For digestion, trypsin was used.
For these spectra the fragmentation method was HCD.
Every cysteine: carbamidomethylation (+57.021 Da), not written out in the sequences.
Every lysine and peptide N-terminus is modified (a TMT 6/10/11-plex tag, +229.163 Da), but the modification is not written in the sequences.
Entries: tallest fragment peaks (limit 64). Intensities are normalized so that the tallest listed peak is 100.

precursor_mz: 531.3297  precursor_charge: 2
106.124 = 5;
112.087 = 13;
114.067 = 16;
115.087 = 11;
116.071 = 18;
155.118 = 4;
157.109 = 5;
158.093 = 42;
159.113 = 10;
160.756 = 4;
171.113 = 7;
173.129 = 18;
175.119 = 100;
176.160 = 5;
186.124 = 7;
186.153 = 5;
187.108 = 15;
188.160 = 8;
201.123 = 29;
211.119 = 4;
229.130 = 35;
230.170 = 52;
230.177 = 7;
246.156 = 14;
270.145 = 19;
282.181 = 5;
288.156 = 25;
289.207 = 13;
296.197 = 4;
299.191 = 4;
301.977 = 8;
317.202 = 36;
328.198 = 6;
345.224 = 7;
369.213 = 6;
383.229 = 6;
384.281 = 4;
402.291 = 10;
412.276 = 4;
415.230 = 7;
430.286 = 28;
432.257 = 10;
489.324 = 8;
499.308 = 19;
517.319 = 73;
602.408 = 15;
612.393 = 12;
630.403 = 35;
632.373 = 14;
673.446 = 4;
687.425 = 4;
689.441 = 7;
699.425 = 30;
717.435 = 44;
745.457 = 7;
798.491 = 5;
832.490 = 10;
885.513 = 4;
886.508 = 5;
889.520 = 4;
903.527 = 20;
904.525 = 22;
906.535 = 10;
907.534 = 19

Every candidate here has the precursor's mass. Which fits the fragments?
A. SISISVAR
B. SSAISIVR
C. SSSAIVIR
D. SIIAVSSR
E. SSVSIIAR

SISISVAR (A). Matching the b and y ions to the spectrum gives 11 for A, 3 for B, 3 for C, 5 for D and 4 for E.

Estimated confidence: 99%
Peaks accounted for: Imm-R-NH3 (112.087); y1-H2O (157.109); y1-NH3 (158.093); int SV-CO (159.113); int VA (171.113); int IS-CO (173.129); y1 (175.119); int SV (187.108); int IS (201.123); y2-NH3 (229.130); tag ion (230.170); y2 (246.156); int SIS-H2O (270.145); int SIS (288.156); a1 (289.207); b1 (317.202); y3-NH3 (328.198); y3 (345.224); a2 (402.291); b2-H2O (412.276); y4-NH3 (415.230); b2 (430.286); y4 (432.257); a3 (489.324); b3-H2O (499.308); b3 (517.319); a4 (602.408); b4-H2O (612.393); b4 (630.403); y6 (632.373); a5 (689.441); b5-H2O (699.425); b5 (717.435); y7 (745.457); b6-H2O (798.491)